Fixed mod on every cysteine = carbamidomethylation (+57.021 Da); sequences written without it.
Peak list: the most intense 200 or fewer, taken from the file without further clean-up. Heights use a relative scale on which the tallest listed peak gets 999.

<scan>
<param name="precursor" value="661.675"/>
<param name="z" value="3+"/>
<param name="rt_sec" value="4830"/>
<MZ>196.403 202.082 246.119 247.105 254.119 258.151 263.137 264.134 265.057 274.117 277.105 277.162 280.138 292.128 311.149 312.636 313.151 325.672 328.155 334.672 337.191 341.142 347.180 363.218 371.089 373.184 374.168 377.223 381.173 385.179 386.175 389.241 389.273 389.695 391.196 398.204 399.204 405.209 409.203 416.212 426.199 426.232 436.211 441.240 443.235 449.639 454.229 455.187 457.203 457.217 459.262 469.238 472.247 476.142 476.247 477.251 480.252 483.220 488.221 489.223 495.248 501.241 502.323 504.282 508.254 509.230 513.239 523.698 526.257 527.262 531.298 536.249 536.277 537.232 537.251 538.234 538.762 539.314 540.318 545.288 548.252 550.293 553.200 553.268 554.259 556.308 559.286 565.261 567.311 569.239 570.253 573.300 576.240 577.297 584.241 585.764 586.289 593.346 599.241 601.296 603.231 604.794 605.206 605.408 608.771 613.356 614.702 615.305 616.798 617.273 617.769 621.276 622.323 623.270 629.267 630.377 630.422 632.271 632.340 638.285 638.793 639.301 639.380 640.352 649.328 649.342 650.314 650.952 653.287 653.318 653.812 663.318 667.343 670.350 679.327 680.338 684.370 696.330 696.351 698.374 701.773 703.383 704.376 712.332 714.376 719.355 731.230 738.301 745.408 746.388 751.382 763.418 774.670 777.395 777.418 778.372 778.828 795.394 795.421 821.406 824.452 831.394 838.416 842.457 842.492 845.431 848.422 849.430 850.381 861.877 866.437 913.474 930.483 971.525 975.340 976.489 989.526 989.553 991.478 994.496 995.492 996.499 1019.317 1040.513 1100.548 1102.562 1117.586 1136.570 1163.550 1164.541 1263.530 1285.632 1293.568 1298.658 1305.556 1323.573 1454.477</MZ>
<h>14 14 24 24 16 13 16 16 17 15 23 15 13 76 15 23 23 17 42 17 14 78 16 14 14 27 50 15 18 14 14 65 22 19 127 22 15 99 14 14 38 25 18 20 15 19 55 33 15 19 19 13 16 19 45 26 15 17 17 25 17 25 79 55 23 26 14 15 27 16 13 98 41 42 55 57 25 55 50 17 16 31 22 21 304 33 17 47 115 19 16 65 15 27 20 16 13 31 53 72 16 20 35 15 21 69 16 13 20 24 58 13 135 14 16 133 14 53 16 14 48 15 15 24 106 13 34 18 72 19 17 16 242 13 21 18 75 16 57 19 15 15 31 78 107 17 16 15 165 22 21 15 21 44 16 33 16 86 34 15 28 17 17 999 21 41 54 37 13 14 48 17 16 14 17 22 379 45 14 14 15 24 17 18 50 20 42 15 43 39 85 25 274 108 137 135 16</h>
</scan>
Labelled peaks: 389.241 is y3, 502.323 is y4, 630.377 is y5, 745.408 is y6, 842.457 is y7, 989.526 is y8, 1117.586 is y9, 292.128 is b2, 391.196 is b3, 554.259 is b4, 667.343 is b5, 795.394 is b6, 866.437 is b7, 994.496 is b8, 613.356 is y5-NH3, 824.452 is y7-H2O, 971.525 is y8-H2O, 1100.548 is y9-NH3, 550.293 is y9-H2O²⁺, 1298.658 is y11-H2O, 274.117 is b2-H2O, 373.184 is b3-H2O, 374.168 is b3-NH3, 536.249 is b4-H2O, 537.232 is b4-NH3, 649.328 is b5-H2O, 650.314 is b5-NH3, 777.395 is b6-H2O, 778.372 is b6-NH3, 848.422 is b7-H2O, 976.489 is b8-H2O, 264.134 is a2, 263.137 is internal YV, 341.142 is internal PDQ, 405.209 is internal YLQ, 426.199 is internal YVY, 441.240 is internal LQAQ, 454.229 is internal PDQL, 476.247 is internal YLQA, 504.282 is internal VYLQ, 567.311 is internal PDQLL, 696.351 is internal PDQLLE, 477.251 is internal YLQA M+1, 537.251 is b4-H2O M+1, 849.430 is b7-H2O M+1, 995.492 is b8 M+1
Call: QYVYLQAQFPDQLLEK
ID confidence: almost certain, 99%
PTMs: none; Theoretical neutral mass: 1982.0149 Da; Explained intensity: 51%

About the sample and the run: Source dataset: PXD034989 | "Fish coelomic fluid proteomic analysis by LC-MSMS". Cleavage enzyme: trypsin. The measurements were made on timsTOF Pro.